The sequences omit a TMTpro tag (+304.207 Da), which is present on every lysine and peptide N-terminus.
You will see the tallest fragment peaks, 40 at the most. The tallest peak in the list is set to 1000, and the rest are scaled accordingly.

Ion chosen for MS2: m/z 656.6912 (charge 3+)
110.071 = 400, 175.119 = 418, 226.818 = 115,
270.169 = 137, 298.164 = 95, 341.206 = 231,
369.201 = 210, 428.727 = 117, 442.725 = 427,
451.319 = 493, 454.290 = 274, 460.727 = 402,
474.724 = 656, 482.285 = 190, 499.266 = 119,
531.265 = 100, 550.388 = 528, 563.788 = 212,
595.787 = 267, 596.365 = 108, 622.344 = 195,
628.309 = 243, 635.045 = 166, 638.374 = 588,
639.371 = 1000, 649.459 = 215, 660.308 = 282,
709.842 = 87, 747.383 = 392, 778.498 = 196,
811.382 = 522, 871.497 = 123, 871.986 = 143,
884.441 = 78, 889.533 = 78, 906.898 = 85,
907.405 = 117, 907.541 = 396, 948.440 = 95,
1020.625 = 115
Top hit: M[Oxidation]ETEHIEEVVK [high]
Elemental formula: C73[13C]14H144N16[15N]4O28S | Mass error: -0.7 ppm | Share of listed intensity explained: 46% | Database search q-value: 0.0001 | Protein's organism: Bdellovibrio bacteriovorus | Precursor neutral mass: 1967.052 Da | Order not shown by the fragments: M1-E4
Fragment matches:
mz,ion
110.071,imm(H)
451.319,y1+
474.724,b5++
531.265,b6++
550.388,y2+
595.787,b7++
649.459,y3+
660.308,b8++
709.842,b9++
747.383,b4-CH4SO+
778.498,y4+
811.382,b4+
884.441,b5-CH4SO+
889.533,y5-H2O+
907.541,y5+
948.440,b5+
1020.625,y6+

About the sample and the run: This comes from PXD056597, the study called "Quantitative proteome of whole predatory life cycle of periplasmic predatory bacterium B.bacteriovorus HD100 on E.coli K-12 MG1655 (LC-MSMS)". Source organism: Bdellovibrio bacteriovorus HD100. Sample details: strain: HD100 and K-12 MG1655; material: cell pellet; genotype: wild type; medium: Ca/HEPES buffer. Digestion: trypsin. Measured on Orbitrap Fusion Lumos.